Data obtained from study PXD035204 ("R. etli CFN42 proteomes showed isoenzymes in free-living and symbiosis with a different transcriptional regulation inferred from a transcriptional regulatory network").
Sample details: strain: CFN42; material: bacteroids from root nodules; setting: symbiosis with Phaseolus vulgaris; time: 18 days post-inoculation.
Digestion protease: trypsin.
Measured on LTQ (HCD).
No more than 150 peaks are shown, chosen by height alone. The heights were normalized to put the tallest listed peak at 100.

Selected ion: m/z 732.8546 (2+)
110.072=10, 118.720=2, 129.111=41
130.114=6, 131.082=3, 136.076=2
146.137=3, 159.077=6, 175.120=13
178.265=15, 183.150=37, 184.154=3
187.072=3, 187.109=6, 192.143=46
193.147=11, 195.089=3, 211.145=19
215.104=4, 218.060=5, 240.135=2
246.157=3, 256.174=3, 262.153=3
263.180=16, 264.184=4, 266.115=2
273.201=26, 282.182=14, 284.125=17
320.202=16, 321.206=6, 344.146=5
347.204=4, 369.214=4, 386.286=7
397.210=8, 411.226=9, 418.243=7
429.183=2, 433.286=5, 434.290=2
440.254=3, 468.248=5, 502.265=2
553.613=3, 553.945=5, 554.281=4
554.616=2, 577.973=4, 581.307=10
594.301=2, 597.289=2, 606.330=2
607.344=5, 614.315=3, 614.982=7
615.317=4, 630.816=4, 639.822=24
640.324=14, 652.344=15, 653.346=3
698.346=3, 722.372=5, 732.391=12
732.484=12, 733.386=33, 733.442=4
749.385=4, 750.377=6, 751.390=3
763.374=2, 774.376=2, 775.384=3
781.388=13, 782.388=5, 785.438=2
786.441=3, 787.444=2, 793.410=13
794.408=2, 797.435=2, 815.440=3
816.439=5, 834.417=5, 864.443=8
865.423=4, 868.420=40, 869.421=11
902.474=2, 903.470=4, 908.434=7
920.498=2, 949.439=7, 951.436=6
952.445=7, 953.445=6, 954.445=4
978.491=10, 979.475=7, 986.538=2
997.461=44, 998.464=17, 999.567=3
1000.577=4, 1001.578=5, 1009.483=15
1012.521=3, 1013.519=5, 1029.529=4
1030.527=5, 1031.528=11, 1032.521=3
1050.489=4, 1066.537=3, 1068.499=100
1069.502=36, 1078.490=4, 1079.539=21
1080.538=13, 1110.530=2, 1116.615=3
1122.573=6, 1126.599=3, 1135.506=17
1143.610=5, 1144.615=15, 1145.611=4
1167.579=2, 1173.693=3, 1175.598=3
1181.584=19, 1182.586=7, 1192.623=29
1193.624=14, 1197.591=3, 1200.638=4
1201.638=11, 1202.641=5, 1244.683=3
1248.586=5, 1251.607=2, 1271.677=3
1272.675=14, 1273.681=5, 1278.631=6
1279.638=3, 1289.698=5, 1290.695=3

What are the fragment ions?
175.120: y1+
246.157: y2+
347.204: y3+
418.243: y4+
581.307: y5+
652.344: y6+
781.388: y7+
868.420: y8+
997.461: y9+
1068.499: y10+
1181.584: y11+
1278.631: y12+
639.822: y12++
187.072: b2+
284.125: b3+
397.210: b4+
468.248: b5+
597.289: b6+
763.374: y7-H2O+
1050.489: y10-H2O+
630.816: y12-H2O++
266.115: b3-H2O+
159.077: a2+
369.214: a4+
440.254: a5+
282.182: int. API
411.226: int. PIAE
136.076: immonium Y
640.324: y12++ isotope
653.346: y6+ isotope
782.388: y7+ isotope
869.421: y8+ isotope
998.464: y9+ isotope
1069.502: y10+ isotope
1182.586: y11+ isotope
1279.638: y12+ isotope

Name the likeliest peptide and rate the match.
DAPIAESEAYATAR (99%)

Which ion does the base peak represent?
The peak at m/z 1068.499 is y10+: the last 10 residues (AESEAYATAR), charge 1+.

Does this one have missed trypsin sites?
It has none.

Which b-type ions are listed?
b2, b3, b4, b5 and b6.